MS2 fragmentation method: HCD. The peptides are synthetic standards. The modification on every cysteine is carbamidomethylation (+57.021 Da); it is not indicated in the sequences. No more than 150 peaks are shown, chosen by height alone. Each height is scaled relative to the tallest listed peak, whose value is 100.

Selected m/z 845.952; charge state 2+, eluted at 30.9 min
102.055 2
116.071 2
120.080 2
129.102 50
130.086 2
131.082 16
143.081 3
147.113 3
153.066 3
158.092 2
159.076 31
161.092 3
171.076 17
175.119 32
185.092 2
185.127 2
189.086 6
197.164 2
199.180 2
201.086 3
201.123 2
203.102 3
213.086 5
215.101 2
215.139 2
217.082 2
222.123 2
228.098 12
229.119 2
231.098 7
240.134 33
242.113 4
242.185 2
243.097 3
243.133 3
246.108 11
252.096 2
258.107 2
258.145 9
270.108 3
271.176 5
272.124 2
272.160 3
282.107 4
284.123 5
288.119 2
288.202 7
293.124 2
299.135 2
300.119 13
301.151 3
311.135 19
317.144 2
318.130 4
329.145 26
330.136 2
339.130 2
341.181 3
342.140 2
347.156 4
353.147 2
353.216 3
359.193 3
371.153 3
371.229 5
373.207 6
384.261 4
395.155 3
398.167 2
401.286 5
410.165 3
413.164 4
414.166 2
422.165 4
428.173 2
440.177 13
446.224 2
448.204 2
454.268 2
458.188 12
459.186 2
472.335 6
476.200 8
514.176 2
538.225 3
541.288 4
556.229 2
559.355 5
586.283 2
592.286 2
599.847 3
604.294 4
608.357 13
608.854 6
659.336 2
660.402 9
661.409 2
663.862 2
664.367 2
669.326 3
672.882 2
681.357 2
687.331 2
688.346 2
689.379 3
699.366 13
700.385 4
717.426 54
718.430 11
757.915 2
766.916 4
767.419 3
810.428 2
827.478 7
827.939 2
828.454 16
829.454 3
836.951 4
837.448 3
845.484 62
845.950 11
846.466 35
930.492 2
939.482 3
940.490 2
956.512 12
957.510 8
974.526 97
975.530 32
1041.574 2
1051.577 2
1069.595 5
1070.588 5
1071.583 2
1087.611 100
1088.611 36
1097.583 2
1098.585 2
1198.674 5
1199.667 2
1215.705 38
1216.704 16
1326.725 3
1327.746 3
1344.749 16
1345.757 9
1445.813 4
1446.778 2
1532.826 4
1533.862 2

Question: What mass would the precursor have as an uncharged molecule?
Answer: 1689.889 Da, where the mass equals 2 times (m/z − 1.00728).

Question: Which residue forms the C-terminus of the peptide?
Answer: That is arginine (R).

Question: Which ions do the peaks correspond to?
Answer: 102.055 is Imm-E, 131.082 is a2+, 158.092 is y1-NH3+, 159.076 is b2+, 161.092 is internal-ST-CO, 171.076 is internal-ST-H2O, 175.119 is y1+, 185.127 is internal-AL, 189.086 is internal-ST, 203.102 is internal-TE-CO, 213.086 is internal-TE-H2O, 215.139 is internal-LE-CO, 228.098 is b3-H2O+, 231.098 is internal-TE, 240.134 is internal-EK-H2O, 242.185 is internal-KL, 243.133 is internal-LE, 246.108 is b3+, 258.107 is internal-EQ, 258.145 is internal-EK, 271.176 is y2-NH3+, 272.160 is internal-SAL, 288.202 is y2+, 300.119 is internal-STE-H2O, 317.144 is internal-GTSA, 318.130 is internal-STE, 329.145 is b4-H2O+, 341.181 is internal-TEK-H2O, 347.156 is b4+, 353.216 is internal-EKL-H2O, 359.193 is internal-TEK, 371.229 is internal-EKL, 373.207 is internal-TSAL, 384.261 is y3-NH3+, 401.286 is y3+, 446.224 is internal-STEK, 448.204 is a5+, 458.188 is b5-H2O+, 476.200 is b5+, 559.355 is y5+, 586.283 is b6-H2O+, 599.847 is y11-NH3++, 604.294 is b6+, 608.357 is y11++, 608.854 is y11++ iso1, 660.402 is y6+, 661.409 is y6+ iso1, 664.367 is y12-NH3++, 672.882 is y12++, 699.366 is b7-H2O+, 717.426 is y7+, 718.430 is y7+ iso1, 757.915 is y14-H2O++, 766.916 is y14++, 767.419 is y14++ iso1, 827.478 is y8-H2O+, 828.454 is y8-NH3+, 829.454 is y8-NH3+ iso1, 836.951 is prec-H2O++, 837.448 is prec-H2O++ iso1, 845.950 is prec++, 956.512 is y9-H2O+, 957.510 is y9-H2O+ iso1, 974.526 is y9+, 975.530 is y9+ iso1, 1069.595 is y10-H2O+, 1070.588 is y10-NH3+, 1071.583 is y10-NH3+ iso1, 1087.611 is y10+, 1088.611 is y10+ iso1, 1198.674 is y11-NH3+, 1215.705 is y11+, 1216.704 is y11+ iso1, 1344.749 is y12+, 1345.757 is y12+ iso1, 1532.826 is y14+

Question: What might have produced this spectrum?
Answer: SASTEKLEQGTSALIR - 99%

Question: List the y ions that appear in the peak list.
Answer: y1, y2, y3, y5, y6, y7, y9, y10, y11, y12 and y14.